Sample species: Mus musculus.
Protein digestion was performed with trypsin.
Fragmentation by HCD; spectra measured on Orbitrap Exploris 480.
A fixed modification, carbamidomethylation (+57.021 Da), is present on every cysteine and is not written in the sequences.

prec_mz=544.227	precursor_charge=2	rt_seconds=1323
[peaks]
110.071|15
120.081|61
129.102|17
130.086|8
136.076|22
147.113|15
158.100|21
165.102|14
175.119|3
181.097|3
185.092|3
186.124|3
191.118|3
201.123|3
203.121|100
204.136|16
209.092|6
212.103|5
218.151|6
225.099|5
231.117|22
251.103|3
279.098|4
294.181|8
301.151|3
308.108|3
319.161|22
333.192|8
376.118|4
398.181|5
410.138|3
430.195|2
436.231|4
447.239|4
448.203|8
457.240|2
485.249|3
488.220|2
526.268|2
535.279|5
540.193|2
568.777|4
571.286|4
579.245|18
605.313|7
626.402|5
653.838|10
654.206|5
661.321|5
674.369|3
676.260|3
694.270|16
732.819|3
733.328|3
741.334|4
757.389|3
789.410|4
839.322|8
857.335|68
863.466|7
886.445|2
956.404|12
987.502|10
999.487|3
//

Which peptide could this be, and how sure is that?
MVYDMEN(+0.98)GK 0.99

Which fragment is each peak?
a2+ = 203.12, y7+ = 857.34, b2+ = 231.12, imm Y = 136.08, y3+ = 319.16, y5+ = 579.25, y1-H2O+ = 129.10, y6+ = 694.27, y2+ = 204.14, y1+ = 147.11, y8+ = 956.40, y7-H2O+ = 839.32, y4+ = 448.20, y1-NH3+ = 130.09, int(YD) = 279.10, int(DME) = 376.12, y2-H2O+ = 186.12, y6-H2O+ = 676.26, y3-H2O+ = 301.15, int(YD-CO) = 251.10, int(YDM) = 410.14, y4-H2O+ = 430.20

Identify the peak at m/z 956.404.
m/z 956.404, ion y8+, the last 8 residues (VYDMENGK), charge 1+.